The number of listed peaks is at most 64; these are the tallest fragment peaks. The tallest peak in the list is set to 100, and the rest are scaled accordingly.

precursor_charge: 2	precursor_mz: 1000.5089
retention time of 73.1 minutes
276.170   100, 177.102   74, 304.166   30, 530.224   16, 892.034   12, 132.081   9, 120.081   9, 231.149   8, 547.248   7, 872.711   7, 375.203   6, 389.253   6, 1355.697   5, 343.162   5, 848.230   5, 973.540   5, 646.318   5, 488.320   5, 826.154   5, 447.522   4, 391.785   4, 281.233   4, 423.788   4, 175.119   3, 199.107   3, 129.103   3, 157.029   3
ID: [Carbamidomethyl]-FVADGVFYAELNEVLTR (confidence 70%)
Precursor neutral mass: 1999.003 Da
Annotated peaks:
276.170: y2
177.102: a1
304.166: b2
120.081: imm. F
547.248: b5
375.203: b3
389.253: y3
343.162: int(NEV)
973.540: y8
646.318: b6
488.320: y4
175.119: y1

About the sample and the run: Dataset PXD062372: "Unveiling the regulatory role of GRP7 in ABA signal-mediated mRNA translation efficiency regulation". The sample originates from Arabidopsis thaliana. Sample details: material: seedlings, 3 days old; strain: Col-0; genotype: pACTIN2::FLAG-eL18y transgenic; extract: anti-FLAG immunoprecipitate; method: in-gel digest, nanoLC-MS/MS Q Exactive. Digested with trypsin. Fragmentation method: HCD.